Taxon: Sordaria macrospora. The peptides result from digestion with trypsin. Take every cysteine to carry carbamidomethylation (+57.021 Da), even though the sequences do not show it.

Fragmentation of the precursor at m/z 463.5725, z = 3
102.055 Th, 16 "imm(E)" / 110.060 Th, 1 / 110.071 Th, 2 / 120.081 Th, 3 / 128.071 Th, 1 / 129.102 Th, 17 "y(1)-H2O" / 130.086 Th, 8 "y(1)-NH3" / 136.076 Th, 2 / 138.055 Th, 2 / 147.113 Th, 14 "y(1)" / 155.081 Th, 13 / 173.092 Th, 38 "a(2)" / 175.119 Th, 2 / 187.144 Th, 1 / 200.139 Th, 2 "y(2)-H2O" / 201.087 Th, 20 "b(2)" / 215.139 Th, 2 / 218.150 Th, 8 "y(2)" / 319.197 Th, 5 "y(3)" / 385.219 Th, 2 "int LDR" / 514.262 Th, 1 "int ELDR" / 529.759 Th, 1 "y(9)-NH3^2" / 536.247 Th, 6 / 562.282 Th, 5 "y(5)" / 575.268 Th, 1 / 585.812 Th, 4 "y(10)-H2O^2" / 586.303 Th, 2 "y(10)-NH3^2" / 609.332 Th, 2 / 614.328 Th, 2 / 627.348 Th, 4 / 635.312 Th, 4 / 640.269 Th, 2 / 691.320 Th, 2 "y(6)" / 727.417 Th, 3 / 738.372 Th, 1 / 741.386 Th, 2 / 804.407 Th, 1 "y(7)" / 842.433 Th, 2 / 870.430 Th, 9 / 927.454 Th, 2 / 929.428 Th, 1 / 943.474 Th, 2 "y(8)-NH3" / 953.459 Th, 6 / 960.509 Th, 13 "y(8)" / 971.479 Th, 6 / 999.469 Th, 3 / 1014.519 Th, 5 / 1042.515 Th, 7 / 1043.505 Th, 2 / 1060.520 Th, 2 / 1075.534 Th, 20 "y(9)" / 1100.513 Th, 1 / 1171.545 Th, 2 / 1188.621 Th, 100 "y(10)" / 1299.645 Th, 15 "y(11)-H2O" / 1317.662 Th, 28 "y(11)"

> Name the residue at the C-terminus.
Residue: lysine (K).

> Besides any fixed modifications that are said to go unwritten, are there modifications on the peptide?
No modification to report.

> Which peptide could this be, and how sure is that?
AELDRLENETAK
Estimated probability: 99%
Not ruled out: none

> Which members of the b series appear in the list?
b2.